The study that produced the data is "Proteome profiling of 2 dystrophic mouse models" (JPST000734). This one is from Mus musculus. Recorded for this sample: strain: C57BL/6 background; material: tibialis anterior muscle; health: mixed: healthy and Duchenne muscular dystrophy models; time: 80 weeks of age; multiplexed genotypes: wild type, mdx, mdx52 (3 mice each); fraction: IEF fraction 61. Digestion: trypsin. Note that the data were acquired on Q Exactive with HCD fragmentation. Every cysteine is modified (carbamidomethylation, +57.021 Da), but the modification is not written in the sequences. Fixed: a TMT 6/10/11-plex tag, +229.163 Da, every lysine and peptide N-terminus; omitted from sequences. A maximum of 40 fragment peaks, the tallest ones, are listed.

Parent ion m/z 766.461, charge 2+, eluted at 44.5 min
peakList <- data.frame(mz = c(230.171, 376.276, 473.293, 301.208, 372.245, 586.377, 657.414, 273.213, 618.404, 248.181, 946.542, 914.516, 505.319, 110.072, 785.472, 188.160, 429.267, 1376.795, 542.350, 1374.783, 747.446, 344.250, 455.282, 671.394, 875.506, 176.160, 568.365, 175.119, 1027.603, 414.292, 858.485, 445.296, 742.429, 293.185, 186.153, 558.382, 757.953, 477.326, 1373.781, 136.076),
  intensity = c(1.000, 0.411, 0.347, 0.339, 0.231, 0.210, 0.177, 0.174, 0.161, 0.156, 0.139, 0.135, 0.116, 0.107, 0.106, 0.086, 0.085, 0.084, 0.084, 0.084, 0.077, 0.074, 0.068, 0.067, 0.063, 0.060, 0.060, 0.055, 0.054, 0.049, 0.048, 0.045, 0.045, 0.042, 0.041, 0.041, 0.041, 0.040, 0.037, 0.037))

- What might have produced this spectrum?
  {"AATLAQELEK": "very high"}

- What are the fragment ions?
  230.171 = tag ion, 273.213 = a1, 301.208 = b1, 344.250 = a2, 372.245 = b2, 376.276 = y1, 445.296 = a3, 455.282 = b3-H2O, 473.293 = b3, 505.319 = y2, 558.382 = a4, 568.365 = b4-H2O, 586.377 = b4, 618.404 = y3, 657.414 = b5, 747.446 = y4, 757.953 = precursor-NH3^2, 785.472 = b6, 858.485 = y5-NH3, 875.506 = y5, 914.516 = b7, 946.542 = y6, 1027.603 = b8

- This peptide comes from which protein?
  Structural maintenance of chromosomes protein 1A (Smc1a, Q9CU62), residues 386 to 395.